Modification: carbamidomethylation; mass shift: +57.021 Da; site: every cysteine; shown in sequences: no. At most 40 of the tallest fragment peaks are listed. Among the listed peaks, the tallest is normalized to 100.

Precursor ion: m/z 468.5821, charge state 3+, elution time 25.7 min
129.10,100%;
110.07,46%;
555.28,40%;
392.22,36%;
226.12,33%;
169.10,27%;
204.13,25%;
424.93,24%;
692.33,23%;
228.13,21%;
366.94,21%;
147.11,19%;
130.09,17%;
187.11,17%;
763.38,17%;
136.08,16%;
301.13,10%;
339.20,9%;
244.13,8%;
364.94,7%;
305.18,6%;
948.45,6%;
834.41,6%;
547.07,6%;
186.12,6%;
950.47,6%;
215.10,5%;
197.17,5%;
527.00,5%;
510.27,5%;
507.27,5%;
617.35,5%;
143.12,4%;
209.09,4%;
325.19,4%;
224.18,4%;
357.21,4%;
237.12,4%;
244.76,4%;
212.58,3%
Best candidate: VDKLNAAHYSTGK
Est. probability: 0.99
Next best: none found
Modified residues: none
Chemical formula: C61H98N18O20
Cleavages seen: 10 of 12
Protein's organism: Homo sapiens
Observed mass: 1402.724 Da
Order not fixed by the main ion series: V1-D2, K3-L4
Peak annotations: 147.11 (y1), 204.13 (y2), 305.18 (y3), 392.22 (y4), 555.28 (y5), 692.33 (y6), 763.38 (y7), 834.41 (y8), 948.45 (y9), 215.10 (b2), 129.10 (y1-H2O), 130.09 (y1-NH3), 186.12 (y2-H2O), 325.19 (b3-H2O), 187.11 (a2), 228.13 (internal LN), 244.13 (internal DK), 301.13 (internal HY), 357.21 (internal DKL), 110.07 (immonium H), 136.08 (immonium Y)

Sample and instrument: The biological material was derived from Homo sapiens. The protease used was trypsin. For these spectra the fragmentation method was HCD.